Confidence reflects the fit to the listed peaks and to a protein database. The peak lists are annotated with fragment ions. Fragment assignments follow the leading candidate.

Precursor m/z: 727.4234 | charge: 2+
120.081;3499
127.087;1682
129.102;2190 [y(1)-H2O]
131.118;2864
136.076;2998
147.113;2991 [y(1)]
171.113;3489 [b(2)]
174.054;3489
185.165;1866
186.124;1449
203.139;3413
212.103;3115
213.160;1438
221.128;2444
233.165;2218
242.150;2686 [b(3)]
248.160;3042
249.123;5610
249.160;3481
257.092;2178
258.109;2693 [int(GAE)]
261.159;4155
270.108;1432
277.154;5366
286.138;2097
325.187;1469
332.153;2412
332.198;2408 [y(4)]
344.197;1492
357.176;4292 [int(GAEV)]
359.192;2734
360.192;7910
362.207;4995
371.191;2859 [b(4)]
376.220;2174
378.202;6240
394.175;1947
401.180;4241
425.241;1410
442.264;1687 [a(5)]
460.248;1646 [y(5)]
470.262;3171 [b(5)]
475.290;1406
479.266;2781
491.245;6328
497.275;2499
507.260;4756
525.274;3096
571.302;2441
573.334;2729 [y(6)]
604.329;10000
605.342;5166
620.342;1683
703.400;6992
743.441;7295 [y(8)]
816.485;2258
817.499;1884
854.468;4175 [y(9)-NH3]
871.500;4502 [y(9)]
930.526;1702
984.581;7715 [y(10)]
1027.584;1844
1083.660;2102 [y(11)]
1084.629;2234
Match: IGAEVLQGLLQGGAK
Estimated probability: 99%
Alternatives: nothing close
Elemental formula: C64H112N18O20
Monoisotopic mass: 1452.8300 Da
Backbone bonds with an ion: 10 of 14
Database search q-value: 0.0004
Measured neutral mass: 1452.832 Da
Cleavage: one end was not made by the enzyme
Order taken from the database: I1-G2, G8-L9, G12-A14

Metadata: Peptides were generated by digestion with trypsin. Frag. method: HCD.